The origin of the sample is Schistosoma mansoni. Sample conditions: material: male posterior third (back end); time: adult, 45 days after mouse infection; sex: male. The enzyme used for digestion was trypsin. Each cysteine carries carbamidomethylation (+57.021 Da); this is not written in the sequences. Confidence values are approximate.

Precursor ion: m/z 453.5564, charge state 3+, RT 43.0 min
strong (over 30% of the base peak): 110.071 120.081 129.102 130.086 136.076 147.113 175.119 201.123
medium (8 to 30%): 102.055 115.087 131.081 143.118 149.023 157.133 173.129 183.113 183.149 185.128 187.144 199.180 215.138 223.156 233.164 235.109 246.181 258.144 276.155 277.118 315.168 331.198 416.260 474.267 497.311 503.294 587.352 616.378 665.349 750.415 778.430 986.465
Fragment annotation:
147.113,y(1)
986.465,y(8)
129.102,y(1)-H2O
130.086,y(1)-NH3
110.071,Imm-H
Match: LQMHDNLCVTK (possible, 60%) / TIITNNYMMEK via the M+1 peak (unlikely, 20%) / another sequence or form (unlikely, 20%)
Another sequence also explains some of the peaks.
Neutral mass: 1357.647 Da